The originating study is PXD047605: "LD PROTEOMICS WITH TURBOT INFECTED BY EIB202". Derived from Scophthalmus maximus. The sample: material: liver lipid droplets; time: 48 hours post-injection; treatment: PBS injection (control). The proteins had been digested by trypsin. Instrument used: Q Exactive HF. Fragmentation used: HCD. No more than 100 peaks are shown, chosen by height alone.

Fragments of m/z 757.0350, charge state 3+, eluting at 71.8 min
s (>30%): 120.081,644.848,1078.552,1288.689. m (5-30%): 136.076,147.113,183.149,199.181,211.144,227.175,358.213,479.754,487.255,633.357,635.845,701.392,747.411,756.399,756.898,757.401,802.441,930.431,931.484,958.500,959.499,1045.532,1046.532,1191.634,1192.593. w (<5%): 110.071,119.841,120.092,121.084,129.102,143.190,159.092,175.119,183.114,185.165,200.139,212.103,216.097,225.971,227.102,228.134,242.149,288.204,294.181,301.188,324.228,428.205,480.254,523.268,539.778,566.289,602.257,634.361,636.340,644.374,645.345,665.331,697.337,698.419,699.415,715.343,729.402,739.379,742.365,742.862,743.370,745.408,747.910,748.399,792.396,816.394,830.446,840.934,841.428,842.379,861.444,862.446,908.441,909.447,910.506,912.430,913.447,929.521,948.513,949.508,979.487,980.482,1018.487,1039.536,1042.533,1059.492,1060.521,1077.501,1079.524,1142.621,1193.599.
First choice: QVMDQITGGFFSPNNPELFK, 99%
Mass error: -2.3 ppm; Observed mass: 2268.083 Da; Stretches of unproven order: Q1-V2, M3-Q5, P16-L18
Peak assignments: 120.081 immonium F; 121.084 immonium F 13C; 129.102 y1-H2O; 147.113 y1; 200.139 a2; 216.097 internal TGG; 228.134 b2; 294.181 y2; 479.754 y8²⁺; 480.254 y8²⁺ 13C; 487.255 internal PELF; 523.268 y9²⁺; 602.257 b5; 633.357 y5; 634.361 y5 13C; 697.337 b6-H2O; 715.343 b6; 729.402 y6-H2O; 747.411 y6; 816.394 b7; 861.444 y7; 862.446 y7 13C; 912.430 b9-H2O; 930.431 b9; 958.500 y8; 959.499 y8 13C; 1045.532 y9; 1046.532 y9 13C; 1059.492 b10-H2O; 1077.501 b10; 1192.593 y10; 1193.599 y10 13C
Probable second peptide in the scan: ILPIFEGTNEILR (2+), giving 175.119 y1; 227.175 b2; 288.204 y2; 324.228 b3; 644.374 y5; 802.441 y7; 931.484 y8; 1078.552 y9; 1191.634 y10; 1288.689 y11